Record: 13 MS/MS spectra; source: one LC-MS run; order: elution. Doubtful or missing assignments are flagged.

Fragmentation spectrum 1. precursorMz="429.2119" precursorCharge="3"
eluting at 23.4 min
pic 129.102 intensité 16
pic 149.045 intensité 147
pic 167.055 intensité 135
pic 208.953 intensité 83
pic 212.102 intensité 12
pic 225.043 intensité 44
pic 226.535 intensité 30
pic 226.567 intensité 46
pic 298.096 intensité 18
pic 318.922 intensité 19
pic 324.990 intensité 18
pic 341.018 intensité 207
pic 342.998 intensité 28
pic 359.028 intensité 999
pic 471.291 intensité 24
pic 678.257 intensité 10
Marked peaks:
y4 471.29
b2 +C[Carbamidomethyl]H 298.10
y1-H2O 129.10
Peptide candidates:
* C[Carbamidomethyl]HIDTSTPNLK (tentative)
Precursor neutral mass: 1284.614 Da

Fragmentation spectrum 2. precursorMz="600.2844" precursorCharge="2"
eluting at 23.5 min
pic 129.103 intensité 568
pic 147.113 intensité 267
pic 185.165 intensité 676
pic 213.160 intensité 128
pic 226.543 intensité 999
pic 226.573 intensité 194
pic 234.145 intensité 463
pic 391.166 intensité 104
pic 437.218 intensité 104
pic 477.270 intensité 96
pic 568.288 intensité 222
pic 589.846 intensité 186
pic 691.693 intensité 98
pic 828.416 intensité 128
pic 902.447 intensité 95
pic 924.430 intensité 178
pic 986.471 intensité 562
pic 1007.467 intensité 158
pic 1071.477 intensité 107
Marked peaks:
y1 +K 147.11
y2 +S 234.15
y8 924.43
y9 +M[Oxidation] 1071.48
b3 +KM[Oxidation]D 391.17
y1-H2O 129.10
y9-CH4SO 1007.47
precursor-CH4SO²⁺ 568.29
Peptide candidates:
* KM[Oxidation]DFDEAISK (confident)
Chemical formula: C51H82N12O19S; Calculated monoisotopic mass: 1198.5540 Da; Error: +0.2 ppm; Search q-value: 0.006; Precursor neutral mass: 1198.554 Da

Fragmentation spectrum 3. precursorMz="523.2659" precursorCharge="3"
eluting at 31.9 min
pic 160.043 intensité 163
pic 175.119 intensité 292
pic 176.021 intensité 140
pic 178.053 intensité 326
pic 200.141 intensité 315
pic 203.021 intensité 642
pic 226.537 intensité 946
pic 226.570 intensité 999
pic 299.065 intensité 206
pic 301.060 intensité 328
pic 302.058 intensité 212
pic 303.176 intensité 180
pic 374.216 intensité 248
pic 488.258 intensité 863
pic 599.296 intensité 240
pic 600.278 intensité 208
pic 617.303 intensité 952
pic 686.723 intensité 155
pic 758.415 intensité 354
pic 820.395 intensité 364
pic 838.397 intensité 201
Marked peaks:
y1 +R 175.12
y2 +Q 303.18
y3 +A 374.22
y4 +N 488.26
y5 +E 617.30
b8 838.40
y5-H2O 599.30
y5-NH3 600.28
b8-H2O 820.40
a2 200.14
Peptide candidates:
* NLIHASDSLENAQR (fairly confident)
Chemical formula: C64H106N22O24; Calculated monoisotopic mass: 1566.7750 Da; Error: +0.5 ppm; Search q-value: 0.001; Precursor neutral mass: 1566.776 Da

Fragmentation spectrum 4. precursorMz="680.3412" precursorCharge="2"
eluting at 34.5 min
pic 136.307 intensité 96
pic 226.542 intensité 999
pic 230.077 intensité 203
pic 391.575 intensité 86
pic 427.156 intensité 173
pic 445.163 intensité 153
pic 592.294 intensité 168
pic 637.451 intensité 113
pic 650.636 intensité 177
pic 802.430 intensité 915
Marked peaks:
y5 592.29
y7 +PI 802.43
b2 +ND 230.08
b4 +NT 445.16
b4-H2O 427.16
Peptide candidates:
* NDNTLPINETTK (fairly confident)
Chemical formula: C56H94N16O23; Calculated monoisotopic mass: 1358.6678 Da; Error: +0.1 ppm; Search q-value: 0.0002; Precursor neutral mass: 1358.668 Da

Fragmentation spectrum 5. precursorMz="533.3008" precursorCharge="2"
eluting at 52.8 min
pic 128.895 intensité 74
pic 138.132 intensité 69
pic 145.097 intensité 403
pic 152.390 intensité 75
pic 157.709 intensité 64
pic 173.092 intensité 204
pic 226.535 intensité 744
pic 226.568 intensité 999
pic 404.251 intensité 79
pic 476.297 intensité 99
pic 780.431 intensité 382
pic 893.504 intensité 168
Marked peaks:
y4 404.25
y8 780.43
y9 +I 893.50
b2 +TA 173.09
a2 145.10
Peptide candidates:
* TAIGTFAGSLK (fairly confident)
Chemical formula: C48H80N12O15; Calculated monoisotopic mass: 1064.5866 Da; Error: +0.4 ppm; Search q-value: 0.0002; Precursor neutral mass: 1064.587 Da

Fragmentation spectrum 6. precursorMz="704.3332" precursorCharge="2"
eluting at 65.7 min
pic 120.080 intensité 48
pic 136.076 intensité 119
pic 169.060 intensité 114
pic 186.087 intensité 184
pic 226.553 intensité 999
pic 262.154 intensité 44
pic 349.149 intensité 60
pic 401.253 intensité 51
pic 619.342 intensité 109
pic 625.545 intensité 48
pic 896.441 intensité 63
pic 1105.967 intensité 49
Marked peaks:
y5 619.34
y7 +YN 896.44
b2 +GQ 186.09
b3 +Y 349.15
b2-NH3 169.06
immonium F 120.08
immonium Y 136.08
Peptide candidates:
* GQYYYNPFVEK (fairly confident)
Chemical formula: C68H90N14O19; Calculated monoisotopic mass: 1406.6507 Da; Error: +0.8 ppm; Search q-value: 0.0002; Precursor neutral mass: 1406.652 Da

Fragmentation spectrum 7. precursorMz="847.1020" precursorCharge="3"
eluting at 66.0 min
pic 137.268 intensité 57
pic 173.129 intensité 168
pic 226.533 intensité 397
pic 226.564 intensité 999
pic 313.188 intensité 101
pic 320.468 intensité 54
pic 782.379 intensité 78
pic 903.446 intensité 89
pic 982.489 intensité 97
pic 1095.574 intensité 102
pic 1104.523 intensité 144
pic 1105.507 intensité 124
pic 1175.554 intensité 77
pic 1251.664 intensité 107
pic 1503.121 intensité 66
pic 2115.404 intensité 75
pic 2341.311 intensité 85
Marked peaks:
y8 903.45
y10 +NS 1104.52
y11 +A 1175.55
b9 982.49
b10 +I 1095.57
b12 +VG 1251.66
a2 173.13
internal PSK 313.19
Peptide candidates:
* SINPSKPEEIVGIANSANEELAEK (fairly confident)
Chemical formula: C108H179N29O41; Calculated monoisotopic mass: 2538.2813 Da; Error: +1.1 ppm; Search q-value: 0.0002; Precursor neutral mass: 2538.284 Da

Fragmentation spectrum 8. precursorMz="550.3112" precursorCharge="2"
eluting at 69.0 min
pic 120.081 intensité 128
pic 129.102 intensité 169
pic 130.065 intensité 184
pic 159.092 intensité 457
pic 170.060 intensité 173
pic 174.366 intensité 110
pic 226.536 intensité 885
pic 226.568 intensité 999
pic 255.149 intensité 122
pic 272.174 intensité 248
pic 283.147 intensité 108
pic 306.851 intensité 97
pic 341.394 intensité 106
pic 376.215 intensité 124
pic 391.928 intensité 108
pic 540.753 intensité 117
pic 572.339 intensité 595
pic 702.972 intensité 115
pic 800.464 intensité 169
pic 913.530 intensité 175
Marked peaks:
y4 376.22
y6 +PV 572.34
y8 +DI 800.46
y9 +L 913.53
y1-H2O 129.10
a2 272.17
immonium W 159.09
Peptide candidates:
* WLDIPVGTAK (fairly confident)
Chemical formula: C52H82N12O14; Calculated monoisotopic mass: 1098.6073 Da; Error: +0.5 ppm; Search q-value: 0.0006; Precursor neutral mass: 1098.608 Da

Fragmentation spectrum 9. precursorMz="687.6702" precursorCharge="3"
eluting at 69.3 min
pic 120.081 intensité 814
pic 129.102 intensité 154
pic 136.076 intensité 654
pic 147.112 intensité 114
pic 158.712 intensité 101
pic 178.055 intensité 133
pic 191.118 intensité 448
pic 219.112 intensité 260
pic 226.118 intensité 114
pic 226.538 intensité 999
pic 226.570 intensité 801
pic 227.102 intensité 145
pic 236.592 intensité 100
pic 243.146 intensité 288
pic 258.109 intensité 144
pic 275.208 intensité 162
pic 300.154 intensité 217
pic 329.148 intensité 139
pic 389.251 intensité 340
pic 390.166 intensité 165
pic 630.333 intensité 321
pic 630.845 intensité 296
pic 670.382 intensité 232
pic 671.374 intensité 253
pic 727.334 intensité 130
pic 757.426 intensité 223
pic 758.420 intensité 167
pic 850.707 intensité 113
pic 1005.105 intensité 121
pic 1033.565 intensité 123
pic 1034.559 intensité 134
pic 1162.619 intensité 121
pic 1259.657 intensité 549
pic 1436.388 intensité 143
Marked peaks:
y1 +K 147.11
y6 670.38
y7 +S 757.43
y9 +YI 1033.57
y10 +E 1162.62
y11 +P 1259.66
y11²⁺ 630.33
b2 +FA 219.11
y1-H2O 129.10
a2 191.12
internal PE 227.10
internal EQ 258.11
internal YPE 390.17
internal PEYISH 727.33
immonium F 120.08
immonium Y 136.08
y9 M+1 1034.56
Peptide candidates:
* FAEQYYPEYISHLSSVK (fairly confident)
Chemical formula: C97H137N21O29; Calculated monoisotopic mass: 2059.9891 Da; Error: -0.2 ppm; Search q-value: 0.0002; Precursor neutral mass: 2059.989 Da

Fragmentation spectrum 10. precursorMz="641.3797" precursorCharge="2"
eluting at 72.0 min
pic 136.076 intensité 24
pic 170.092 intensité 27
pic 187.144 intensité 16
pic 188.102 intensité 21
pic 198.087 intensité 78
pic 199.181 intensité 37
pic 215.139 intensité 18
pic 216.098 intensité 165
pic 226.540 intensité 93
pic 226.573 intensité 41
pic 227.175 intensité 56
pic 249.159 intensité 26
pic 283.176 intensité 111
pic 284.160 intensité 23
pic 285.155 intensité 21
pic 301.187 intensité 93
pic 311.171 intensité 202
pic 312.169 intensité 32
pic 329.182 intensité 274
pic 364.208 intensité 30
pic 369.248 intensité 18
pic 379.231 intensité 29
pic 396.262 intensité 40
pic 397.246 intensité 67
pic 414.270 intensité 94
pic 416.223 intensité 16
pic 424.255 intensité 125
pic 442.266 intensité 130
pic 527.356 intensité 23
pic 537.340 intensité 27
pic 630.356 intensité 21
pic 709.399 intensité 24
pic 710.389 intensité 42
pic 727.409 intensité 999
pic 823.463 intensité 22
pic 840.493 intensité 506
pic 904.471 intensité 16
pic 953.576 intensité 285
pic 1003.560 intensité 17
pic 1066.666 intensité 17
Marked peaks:
y4 416.22
y6 +TL 630.36
y7 +P 727.41
y7²⁺ 364.21
y8 +I 840.49
y10 +LI 1066.67
b3 +GGT 216.10
b4 +L 329.18
b5 +I 442.27
y3-NH3 312.17
y7-H2O 709.40
y7-NH3 710.39
y8-NH3 823.46
b3-H2O 198.09
b4-H2O 311.17
b5-H2O 424.26
b6-H2O 537.34
a3 188.10
a4 301.19
a5 414.27
internal TL-CO 187.14
internal LI-CO 199.18
internal TL 215.14
internal LI 227.18
Peptide candidates:
* GGTLIIPTLSGPR (confident)
Chemical formula: C57H100N16O17; Calculated monoisotopic mass: 1280.7452 Da; Error: -0.3 ppm; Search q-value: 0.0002; Precursor neutral mass: 1280.745 Da

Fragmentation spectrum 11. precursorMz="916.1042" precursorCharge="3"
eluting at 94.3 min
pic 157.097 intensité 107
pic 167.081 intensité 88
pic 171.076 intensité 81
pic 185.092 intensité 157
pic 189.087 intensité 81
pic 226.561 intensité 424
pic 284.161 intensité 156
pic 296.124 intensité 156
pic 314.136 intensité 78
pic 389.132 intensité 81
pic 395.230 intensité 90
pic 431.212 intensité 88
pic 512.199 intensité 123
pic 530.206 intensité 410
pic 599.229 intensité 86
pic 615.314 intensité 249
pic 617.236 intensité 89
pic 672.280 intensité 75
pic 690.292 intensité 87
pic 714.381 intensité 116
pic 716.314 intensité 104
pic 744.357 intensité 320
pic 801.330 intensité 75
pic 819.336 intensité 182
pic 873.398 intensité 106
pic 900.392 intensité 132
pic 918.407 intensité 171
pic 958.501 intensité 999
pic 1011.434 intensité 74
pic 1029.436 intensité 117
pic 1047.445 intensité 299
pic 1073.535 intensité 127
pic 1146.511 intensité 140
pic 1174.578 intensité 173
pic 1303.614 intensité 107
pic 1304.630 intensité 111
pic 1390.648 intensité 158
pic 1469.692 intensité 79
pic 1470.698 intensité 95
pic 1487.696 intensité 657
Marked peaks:
y3 +TFK 395.23
y5 +GY 615.31
y6 +V 714.38
y8 +PF 958.50
y9 +D 1073.54
y10 +T 1174.58
y11 +E 1303.61
y12 +S 1390.65
y13 +P 1487.70
y13²⁺ 744.36
b2 +ST 189.09
b4 +LE 431.21
b7 +SGD 690.29
b8 +E 819.34
b9 +V 918.41
b10 +E 1047.45
b11 +V 1146.51
y13-H2O 1469.69
b2-H2O 171.08
b3-H2O 284.16
b7-H2O 672.28
b8-H2O 801.33
b9-H2O 900.39
b10-H2O 1029.44
internal VG 157.10
internal PS-H2O 167.08
internal PS 185.09
internal PSE-H2O 296.12
internal PSE 314.14
internal ESGD 389.13
internal PSETD 530.21
y13-H2O M+1 1470.70
Peptide candidates:
* STLESGDEVEVIPSETDPFVGYTFK (confident)
Chemical formula: C123H184N26O45; Calculated monoisotopic mass: 2745.2909 Da; Error: -0.0 ppm; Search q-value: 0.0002; Precursor neutral mass: 2745.291 Da

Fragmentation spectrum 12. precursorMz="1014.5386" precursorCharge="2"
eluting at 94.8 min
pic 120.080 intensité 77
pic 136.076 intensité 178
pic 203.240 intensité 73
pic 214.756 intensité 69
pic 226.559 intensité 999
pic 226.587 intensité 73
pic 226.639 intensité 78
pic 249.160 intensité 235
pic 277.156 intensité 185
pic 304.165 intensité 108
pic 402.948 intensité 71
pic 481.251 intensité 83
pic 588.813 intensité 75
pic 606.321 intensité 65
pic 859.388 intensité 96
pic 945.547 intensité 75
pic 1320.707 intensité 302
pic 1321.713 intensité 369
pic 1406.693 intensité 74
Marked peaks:
y9 945.55
y12 +PDY 1320.71
b2 +YI 277.16
b4 +FG 481.25
a2 249.16
internal FGV 304.17
immonium F 120.08
immonium Y 136.08
y12 M+1 1321.71
Peptide candidates:
* YIFGVQPDYTLEGTLIAK (tentative)
Precursor neutral mass: 2027.063 Da

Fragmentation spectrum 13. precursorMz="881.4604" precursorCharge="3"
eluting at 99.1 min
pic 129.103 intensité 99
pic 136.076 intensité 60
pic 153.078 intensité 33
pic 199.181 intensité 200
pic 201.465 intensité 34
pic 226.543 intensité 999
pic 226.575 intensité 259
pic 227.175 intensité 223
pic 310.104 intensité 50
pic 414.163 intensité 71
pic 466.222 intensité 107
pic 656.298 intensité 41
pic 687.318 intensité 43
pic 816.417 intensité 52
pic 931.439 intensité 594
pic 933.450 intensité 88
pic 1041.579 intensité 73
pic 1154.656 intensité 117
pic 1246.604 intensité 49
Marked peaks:
y8 931.44
y8²⁺ 466.22
b2 +LL 227.18
b9 1041.58
b10 +L 1154.66
y1-H2O 129.10
a2 199.18
internal PSND 414.16
Peptide candidates:
* LLISDELEKLLEESVPSNDIEEK (tentative)
Precursor neutral mass: 2641.359 Da

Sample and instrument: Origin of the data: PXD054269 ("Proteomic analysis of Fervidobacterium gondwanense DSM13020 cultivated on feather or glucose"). Sample from Fervidobacterium gondwanense DSM 13020. Proteins extracted by bead-beating, short SDS-PAGE migration, single band excised, cysteine alkylation, trypsin digestion; peptides analysed on Orbitrap Exploris 480 in data-dependent mode; spectral counting quantification. Conditions of this sample: strain: DSM 13020; genome: CP126501. Enzyme used for proteolysis: trypsin. Mass spectrometer used: Orbitrap Exploris 480.